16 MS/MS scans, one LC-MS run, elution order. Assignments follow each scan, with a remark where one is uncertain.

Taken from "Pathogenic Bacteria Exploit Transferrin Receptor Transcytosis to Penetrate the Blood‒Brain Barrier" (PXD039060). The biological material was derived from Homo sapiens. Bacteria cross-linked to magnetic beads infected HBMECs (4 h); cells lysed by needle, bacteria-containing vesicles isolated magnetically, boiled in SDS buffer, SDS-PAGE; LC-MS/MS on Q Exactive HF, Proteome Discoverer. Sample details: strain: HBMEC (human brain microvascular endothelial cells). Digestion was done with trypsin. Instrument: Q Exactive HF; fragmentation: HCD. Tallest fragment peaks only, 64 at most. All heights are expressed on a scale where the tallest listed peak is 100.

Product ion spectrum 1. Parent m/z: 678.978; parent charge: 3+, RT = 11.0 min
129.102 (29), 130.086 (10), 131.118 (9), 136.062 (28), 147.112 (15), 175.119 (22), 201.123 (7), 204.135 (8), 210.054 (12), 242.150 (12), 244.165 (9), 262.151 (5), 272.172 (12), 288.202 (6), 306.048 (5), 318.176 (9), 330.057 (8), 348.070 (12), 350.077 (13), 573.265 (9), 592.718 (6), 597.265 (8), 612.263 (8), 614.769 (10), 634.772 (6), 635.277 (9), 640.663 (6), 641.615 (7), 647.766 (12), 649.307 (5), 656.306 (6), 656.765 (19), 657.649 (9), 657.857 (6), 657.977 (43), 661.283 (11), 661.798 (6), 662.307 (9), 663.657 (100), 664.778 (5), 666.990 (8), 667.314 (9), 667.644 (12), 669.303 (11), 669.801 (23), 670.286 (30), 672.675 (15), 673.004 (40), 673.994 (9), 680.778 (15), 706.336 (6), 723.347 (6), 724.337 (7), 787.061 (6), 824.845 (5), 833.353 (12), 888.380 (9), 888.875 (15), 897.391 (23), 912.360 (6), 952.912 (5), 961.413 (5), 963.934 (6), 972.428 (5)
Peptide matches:
- LQQQQRPEDAEDGAEGGGK with a sodium ion in place of a proton (+21.982 Da) (unlocalised) (highly likely)
Protein: RNA cytosine C(5)-methyltransferase NSUN2 (NSUN2, Q08J23)
Annotation: {"y1-H2O": 129.102, "y1-NH3": 130.086, "y1": 147.112, "y2": 204.135, "b2": 242.150, "y4": 318.176, "y7": 597.265, "b11^2": 662.307, "y16-NH3^2": 824.845, "y16^2": 833.353, "y17-H2O^2": 888.380, "y17-NH3^2": 888.875, "y17^2": 897.391, "y10": 912.360, "y18-NH3^2": 952.912, "y18^2": 961.413}

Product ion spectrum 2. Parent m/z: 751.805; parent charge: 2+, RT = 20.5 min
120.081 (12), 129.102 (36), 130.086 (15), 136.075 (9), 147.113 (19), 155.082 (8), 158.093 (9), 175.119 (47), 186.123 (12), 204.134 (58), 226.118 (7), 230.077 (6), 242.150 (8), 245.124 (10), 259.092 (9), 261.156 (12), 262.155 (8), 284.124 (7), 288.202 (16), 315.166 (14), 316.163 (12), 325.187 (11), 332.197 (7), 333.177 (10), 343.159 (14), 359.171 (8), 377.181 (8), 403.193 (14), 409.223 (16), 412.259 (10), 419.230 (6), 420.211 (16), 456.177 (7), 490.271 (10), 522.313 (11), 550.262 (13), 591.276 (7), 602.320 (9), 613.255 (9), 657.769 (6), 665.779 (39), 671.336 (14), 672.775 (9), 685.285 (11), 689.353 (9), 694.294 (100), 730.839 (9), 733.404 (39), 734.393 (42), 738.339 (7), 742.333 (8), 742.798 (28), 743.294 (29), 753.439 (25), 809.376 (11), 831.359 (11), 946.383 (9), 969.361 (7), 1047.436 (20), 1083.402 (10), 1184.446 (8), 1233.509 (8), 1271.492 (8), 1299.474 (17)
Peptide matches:
- DGPGETDAFGNSEGK and a sodium ion in place of a proton (+21.982 Da), position not fixed by the fragments (highly likely)
Protein: Glutaminase kidney isoform, mitochondrial (GLS, O94925)
Annotation: {"imm F": 120.081, "y1-H2O": 129.102, "y1-NH3": 130.086, "y1": 147.113, "int GP": 155.082, "y2-H2O": 186.123, "y2": 204.134, "int PGE": 284.124, "y3-H2O": 315.166, "y3": 333.177, "y4": 420.211, "b5": 456.177, "y6": 591.276, "y13^2": 665.779, "y14-H2O^2": 685.285, "y14^2": 694.294, "y7": 738.339, "precursor-H2O^2": 742.798, "precursor-NH3^2": 743.294, "y8": 809.376, "y9": 946.383, "b10": 969.361, "y10": 1047.436, "b11": 1083.402, "y12": 1233.509, "b13": 1299.474}

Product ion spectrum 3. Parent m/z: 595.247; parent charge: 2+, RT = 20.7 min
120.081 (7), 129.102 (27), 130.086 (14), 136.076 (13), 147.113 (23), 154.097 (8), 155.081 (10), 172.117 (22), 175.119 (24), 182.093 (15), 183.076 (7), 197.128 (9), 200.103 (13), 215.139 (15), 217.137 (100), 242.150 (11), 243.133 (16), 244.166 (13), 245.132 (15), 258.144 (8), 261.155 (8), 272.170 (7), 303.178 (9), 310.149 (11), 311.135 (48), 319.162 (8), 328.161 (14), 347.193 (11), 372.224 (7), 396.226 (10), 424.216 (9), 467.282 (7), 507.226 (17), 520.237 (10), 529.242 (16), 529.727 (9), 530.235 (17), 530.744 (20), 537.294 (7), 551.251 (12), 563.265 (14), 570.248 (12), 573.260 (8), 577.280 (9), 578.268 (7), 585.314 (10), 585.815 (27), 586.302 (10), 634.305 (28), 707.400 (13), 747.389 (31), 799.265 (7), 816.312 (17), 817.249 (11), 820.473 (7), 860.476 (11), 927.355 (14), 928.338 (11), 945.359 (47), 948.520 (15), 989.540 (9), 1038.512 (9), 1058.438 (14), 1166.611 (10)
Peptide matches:
- MIEMDGTENK + a sodium ion in place of a proton (+21.982 Da) (site open) (highly likely)
Protein: Alpha-enolase (ENO1, P06733)
Annotation: {"y1-H2O": 129.102, "y1-NH3": 130.086, "y1": 147.113, "a2": 217.137, "b2": 245.132, "y2": 261.155, "y9^2": 529.727, "y5": 570.248, "y7": 816.312, "y8-H2O": 927.355, "y8-NH3": 928.338, "y8": 945.359, "y9": 1058.438}

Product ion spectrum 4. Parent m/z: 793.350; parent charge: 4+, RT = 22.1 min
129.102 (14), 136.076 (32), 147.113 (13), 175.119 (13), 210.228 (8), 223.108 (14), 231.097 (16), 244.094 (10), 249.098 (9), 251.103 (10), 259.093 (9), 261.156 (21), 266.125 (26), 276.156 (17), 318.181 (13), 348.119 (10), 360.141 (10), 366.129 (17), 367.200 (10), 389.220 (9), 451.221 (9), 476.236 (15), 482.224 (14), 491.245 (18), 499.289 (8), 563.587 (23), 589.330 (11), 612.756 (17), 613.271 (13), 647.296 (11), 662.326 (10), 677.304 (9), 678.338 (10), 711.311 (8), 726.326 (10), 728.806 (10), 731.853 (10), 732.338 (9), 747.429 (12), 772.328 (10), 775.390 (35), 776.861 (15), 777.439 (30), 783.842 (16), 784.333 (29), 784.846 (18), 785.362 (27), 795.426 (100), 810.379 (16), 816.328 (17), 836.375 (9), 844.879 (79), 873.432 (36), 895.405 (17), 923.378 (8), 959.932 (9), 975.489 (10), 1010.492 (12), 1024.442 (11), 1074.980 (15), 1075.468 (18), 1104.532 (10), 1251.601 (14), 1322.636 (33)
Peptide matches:
- YSDLDQSNVTEETPEGEEHHPVADTENK (almost certain)
Molecular formula: C131H196N36O56
Protein: SERPINE1 mRNA-binding protein 1 (SERBP1, Q8NC51)
Annotation: {"y1-H2O": 129.102, "imm Y": 136.076, "y1": 147.113, "a2": 223.108, "b2": 251.103, "y2": 261.156, "b3-H2O": 348.119, "int TEE": 360.141, "b3": 366.129, "y4": 491.245, "y15^3": 563.587, "y6": 677.304, "y15-NH3^2": 836.375, "y15^2": 844.879, "y8": 873.432, "y16^2": 895.405, "b8": 923.378, "y17^2": 959.932, "y9": 1010.492, "y18^2": 1024.442, "y19^2": 1074.980}

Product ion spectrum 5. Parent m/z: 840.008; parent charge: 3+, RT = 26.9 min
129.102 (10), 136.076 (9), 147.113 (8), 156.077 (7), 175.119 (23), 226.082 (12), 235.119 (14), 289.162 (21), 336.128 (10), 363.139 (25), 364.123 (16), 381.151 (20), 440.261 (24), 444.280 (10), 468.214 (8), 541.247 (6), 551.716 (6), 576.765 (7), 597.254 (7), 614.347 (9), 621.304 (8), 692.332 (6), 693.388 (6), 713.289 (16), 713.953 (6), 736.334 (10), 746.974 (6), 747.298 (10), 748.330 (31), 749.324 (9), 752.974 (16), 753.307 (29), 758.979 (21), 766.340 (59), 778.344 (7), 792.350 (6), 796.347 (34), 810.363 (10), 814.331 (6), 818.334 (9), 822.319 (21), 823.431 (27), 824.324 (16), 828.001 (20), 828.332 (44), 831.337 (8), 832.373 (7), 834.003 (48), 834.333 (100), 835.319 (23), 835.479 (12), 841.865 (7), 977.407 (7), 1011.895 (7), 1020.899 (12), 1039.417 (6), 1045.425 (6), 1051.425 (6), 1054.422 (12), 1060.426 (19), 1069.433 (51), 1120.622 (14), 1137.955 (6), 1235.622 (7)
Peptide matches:
- QDHPSSMGVYGQESGGFSGPGENR and a calcium ion in place of two protons (+37.947 Da), position not fixed by the fragments (about even)
Annotation: {"imm Y": 136.076, "y1": 175.119, "b2-H2O": 226.082, "y2": 289.162, "b3-H2O": 363.139, "b3-NH3": 364.123, "b3": 381.151, "y21^3": 713.289, "y22^3": 758.979, "b8-H2O": 822.319, "y16-NH3^2": 831.337, "precursor-H2O^3": 834.003, "precursor-NH3^3": 834.333, "y20-H2O^2": 1011.895, "y20^2": 1020.899, "y21-H2O^2": 1060.426, "y21^2": 1069.433, "y22^2": 1137.955}

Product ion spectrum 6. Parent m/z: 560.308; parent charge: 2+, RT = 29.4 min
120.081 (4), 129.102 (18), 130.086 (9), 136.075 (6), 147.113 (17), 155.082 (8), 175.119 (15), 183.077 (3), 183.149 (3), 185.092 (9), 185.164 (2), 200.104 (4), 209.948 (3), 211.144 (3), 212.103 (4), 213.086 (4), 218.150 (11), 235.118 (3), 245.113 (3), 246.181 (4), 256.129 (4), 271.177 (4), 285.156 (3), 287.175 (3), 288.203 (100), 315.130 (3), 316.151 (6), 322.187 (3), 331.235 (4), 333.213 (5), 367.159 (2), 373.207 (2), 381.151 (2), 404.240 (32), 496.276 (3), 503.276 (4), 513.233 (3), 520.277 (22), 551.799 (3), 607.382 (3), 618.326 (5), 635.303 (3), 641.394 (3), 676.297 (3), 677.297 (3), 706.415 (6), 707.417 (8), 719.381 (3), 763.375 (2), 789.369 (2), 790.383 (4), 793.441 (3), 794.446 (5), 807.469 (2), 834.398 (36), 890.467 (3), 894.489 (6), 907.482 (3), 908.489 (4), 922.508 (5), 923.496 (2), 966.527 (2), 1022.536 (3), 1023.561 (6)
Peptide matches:
- PGTEQYLLAK (almost certain)
Molecular formula: C51H82N12O16
Protein: Sorting nexin-9 (SNX9, Q9Y5X1)
Annotation: {"y1-H2O": 129.102, "y1-NH3": 130.086, "imm Y": 136.075, "y1": 147.113, "b2": 155.082, "y2": 218.150, "b3": 256.129, "y3": 331.235, "b4-H2O": 367.159, "y9-NH3^2": 503.276, "b5": 513.233, "precursor-NH3^2": 551.799, "y5": 607.382, "b6": 676.297, "b7": 789.369, "y9": 1022.536}

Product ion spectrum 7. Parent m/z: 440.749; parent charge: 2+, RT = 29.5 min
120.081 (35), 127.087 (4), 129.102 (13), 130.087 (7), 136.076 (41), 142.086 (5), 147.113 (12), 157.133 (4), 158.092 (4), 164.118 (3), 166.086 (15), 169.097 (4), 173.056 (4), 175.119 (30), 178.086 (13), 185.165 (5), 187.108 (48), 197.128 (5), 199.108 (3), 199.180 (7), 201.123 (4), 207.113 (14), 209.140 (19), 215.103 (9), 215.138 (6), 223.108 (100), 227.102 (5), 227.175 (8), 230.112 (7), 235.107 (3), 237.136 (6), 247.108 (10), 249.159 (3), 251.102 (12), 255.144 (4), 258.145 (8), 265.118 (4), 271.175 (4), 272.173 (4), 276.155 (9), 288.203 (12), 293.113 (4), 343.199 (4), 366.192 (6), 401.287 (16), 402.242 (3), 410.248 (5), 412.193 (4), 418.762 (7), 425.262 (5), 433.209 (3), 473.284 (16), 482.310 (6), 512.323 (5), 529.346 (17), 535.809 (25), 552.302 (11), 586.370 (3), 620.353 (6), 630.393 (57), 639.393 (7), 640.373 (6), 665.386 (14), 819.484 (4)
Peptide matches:
- SYTQLLR (almost certain)
Molecular formula: C39H65N11O12
Annotation: {"imm Y": 136.076, "y1-NH3": 158.092, "y1": 175.119, "a2": 223.108, "b2": 251.102, "y2-NH3": 271.175, "y2": 288.203, "int TQL": 343.199, "y3": 401.287, "y4-NH3": 512.323, "y4": 529.346, "y5": 630.393}

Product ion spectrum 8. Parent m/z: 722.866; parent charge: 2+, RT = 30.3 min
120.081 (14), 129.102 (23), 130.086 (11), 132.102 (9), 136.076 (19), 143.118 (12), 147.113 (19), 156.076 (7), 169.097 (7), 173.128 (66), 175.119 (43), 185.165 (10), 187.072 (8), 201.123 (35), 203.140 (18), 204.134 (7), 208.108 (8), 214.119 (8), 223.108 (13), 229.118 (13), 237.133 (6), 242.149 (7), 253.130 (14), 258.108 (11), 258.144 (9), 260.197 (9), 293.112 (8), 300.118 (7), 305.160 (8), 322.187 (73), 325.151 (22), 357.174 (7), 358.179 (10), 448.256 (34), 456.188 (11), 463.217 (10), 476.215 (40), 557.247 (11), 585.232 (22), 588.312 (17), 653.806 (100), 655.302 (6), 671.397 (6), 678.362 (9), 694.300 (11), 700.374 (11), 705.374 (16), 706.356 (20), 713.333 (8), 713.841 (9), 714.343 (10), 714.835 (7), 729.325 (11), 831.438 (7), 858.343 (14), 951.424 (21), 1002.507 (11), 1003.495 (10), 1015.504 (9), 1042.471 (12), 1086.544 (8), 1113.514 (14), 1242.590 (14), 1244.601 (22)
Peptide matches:
- SIGTANRPMGAGEAL (almost certain)
Molecular formula: C59H101N19O21S
Protein: Interleukin enhancer-binding factor 3 (ILF3, Q12906)
Annotation: {"y1": 132.102, "a2": 173.128, "b2": 201.123, "y2": 203.140, "b3": 258.144, "b7": 700.374, "precursor-NH3^2": 714.343, "y10": 1015.504, "y11": 1086.544, "b13": 1242.590, "y13": 1244.601}

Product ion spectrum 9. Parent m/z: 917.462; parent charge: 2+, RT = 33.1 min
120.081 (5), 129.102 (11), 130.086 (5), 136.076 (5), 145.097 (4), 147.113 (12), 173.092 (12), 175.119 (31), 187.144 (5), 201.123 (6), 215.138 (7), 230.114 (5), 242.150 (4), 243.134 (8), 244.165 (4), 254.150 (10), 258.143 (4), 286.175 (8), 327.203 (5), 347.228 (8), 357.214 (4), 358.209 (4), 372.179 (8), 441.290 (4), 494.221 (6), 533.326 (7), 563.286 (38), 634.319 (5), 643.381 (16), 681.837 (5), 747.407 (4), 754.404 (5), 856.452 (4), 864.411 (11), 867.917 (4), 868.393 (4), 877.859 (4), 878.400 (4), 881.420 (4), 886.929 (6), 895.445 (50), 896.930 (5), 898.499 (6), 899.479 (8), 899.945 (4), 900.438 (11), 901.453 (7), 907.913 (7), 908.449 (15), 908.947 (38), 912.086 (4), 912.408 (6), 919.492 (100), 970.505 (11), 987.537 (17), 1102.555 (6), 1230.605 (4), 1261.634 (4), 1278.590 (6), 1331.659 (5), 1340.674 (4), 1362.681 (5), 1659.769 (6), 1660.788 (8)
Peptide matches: none found

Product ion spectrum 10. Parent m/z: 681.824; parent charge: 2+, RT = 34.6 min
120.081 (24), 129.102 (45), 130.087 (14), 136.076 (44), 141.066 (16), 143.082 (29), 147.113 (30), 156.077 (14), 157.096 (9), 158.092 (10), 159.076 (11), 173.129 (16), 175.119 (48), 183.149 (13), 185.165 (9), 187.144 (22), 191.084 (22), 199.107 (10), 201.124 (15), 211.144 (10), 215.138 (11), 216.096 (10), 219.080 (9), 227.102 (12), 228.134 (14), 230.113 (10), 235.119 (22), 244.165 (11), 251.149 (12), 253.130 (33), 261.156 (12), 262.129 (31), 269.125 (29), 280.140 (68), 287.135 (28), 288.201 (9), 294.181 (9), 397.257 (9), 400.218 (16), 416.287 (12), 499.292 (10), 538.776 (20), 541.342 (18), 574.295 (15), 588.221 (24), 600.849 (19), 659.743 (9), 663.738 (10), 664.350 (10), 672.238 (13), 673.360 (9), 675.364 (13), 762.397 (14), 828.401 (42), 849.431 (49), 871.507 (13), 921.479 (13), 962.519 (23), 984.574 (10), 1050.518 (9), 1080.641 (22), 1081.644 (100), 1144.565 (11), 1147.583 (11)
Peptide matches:
- SMDENLEFHIK (about even)
Annotation: {"imm F": 120.081, "y1-H2O": 129.102, "y1-NH3": 130.087, "y1": 147.113, "a2": 191.084, "b2": 219.080, "y3": 397.257, "y5": 673.360, "y9": 1144.565}

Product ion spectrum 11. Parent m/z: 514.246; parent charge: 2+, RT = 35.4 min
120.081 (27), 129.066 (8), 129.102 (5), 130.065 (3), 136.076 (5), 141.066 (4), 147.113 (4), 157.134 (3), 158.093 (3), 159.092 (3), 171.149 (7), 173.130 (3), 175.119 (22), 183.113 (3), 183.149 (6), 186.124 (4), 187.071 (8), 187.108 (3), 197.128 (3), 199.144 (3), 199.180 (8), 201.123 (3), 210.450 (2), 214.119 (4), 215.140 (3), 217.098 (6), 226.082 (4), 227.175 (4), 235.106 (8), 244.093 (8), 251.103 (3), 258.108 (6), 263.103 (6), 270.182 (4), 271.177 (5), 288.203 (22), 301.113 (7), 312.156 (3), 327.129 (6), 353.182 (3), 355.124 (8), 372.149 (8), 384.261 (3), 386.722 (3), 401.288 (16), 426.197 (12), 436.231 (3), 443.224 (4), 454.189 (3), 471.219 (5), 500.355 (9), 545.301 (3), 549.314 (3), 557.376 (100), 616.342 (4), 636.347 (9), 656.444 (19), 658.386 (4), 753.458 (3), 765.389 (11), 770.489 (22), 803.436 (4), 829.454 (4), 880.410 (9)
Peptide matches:
- FDESLNFR (almost certain)
Molecular formula: C46H66N12O15
Protein: Centrosomal protein of 170 kDa (CEP170, Q5SW79)
Annotation: {"imm F": 120.081, "y1-NH3": 158.093, "y1": 175.119, "a2": 235.106, "b2": 263.103, "y3": 436.231, "y4": 549.314, "y5": 636.347, "y6": 765.389, "y7": 880.410}

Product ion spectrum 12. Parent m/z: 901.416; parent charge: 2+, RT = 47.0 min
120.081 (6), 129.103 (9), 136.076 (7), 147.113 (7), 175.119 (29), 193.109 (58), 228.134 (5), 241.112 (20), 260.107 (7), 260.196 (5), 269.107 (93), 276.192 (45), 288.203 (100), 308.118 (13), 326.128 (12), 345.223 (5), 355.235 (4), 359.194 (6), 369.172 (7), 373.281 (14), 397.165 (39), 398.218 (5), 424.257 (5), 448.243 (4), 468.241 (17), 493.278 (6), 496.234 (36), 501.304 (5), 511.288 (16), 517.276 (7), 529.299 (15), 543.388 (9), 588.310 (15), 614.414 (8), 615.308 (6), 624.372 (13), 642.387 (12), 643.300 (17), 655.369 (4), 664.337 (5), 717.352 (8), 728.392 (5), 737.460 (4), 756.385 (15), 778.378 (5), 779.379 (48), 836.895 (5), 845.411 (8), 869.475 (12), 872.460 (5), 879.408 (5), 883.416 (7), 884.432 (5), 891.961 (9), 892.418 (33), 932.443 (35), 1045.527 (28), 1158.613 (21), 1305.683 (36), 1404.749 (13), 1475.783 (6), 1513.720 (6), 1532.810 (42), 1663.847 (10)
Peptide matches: no confident match

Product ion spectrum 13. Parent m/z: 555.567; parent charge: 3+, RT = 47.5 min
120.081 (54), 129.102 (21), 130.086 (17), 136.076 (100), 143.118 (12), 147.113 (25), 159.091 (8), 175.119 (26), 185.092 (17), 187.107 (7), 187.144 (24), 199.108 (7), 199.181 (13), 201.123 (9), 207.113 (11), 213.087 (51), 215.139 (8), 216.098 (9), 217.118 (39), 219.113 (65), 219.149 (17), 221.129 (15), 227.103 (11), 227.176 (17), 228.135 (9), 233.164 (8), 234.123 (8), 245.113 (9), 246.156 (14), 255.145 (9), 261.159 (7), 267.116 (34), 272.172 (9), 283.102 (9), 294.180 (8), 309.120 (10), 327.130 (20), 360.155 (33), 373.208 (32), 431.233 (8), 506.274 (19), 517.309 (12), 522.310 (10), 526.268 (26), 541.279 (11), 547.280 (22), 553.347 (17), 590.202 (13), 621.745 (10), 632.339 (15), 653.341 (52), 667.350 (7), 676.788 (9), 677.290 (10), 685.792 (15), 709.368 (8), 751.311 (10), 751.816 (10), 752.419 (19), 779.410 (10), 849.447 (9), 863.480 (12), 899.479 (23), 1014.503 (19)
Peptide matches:
- YMTISDEWDIPEK plus a calcium ion in place of two protons (+37.947 Da), site not determined (about even)
Annotation: {"y1-H2O": 129.102, "y1-NH3": 130.086, "imm Y": 136.076, "y1": 147.113, "imm W": 159.091, "y3^2": 187.107, "a2": 267.116, "y3": 373.208, "y11-H2O^2": 676.788, "y11-H2O^2+i": 677.290, "y11^2": 685.792, "y12^2": 751.311, "y12^2+i": 751.816}

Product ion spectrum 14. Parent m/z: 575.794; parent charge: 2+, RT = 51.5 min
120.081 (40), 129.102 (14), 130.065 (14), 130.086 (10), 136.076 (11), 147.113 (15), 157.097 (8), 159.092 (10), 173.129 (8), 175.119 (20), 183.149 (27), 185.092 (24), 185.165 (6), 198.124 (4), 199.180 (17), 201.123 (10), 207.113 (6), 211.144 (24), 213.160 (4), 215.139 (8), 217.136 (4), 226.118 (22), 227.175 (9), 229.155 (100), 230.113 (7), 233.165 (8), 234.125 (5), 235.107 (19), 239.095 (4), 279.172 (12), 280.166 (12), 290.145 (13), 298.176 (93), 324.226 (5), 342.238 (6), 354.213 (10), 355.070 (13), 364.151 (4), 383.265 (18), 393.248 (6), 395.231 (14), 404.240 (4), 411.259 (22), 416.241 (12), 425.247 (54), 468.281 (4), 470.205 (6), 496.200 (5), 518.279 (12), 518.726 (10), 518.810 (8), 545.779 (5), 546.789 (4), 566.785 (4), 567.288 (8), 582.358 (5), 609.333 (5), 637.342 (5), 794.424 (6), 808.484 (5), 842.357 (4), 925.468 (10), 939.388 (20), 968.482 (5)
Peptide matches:
- PQMFQQLMK (about even)
Annotation: {"imm F": 120.081, "y1-H2O": 129.102, "y1-NH3": 130.086, "y1": 147.113, "a2": 198.124, "b2": 226.118, "precursor-H2O^2": 566.785, "precursor-NH3^2": 567.288, "y6": 794.424, "y7": 925.468}

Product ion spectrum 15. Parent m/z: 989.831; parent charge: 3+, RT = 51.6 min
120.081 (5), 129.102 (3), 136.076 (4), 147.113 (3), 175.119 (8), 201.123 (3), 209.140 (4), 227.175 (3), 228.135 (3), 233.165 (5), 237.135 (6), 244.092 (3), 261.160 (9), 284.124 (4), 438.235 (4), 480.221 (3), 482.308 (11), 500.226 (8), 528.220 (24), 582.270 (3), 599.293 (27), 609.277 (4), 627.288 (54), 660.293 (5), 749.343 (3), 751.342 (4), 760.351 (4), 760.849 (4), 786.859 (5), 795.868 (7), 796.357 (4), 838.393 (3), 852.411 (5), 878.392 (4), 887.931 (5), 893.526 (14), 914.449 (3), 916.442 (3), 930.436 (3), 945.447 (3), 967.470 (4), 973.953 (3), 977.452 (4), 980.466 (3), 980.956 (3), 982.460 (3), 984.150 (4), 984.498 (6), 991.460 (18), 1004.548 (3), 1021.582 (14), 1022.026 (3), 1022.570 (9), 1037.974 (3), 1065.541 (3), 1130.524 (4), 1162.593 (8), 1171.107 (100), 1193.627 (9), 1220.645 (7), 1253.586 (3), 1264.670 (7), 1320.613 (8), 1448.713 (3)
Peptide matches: none found

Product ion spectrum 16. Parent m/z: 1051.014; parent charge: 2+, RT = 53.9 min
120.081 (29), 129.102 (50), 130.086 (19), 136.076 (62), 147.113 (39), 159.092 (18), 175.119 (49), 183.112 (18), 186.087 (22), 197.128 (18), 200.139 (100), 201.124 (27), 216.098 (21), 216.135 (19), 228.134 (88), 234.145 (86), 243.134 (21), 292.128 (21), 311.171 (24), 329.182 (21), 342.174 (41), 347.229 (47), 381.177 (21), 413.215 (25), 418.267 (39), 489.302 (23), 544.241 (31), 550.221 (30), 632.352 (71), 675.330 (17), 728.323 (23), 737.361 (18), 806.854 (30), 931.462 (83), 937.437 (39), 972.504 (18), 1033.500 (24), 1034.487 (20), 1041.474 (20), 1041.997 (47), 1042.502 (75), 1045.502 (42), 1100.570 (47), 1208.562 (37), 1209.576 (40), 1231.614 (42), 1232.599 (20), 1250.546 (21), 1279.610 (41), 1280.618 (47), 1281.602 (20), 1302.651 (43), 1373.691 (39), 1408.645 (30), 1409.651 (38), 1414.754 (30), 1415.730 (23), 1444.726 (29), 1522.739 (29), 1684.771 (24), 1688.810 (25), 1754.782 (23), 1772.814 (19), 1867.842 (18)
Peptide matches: no confident match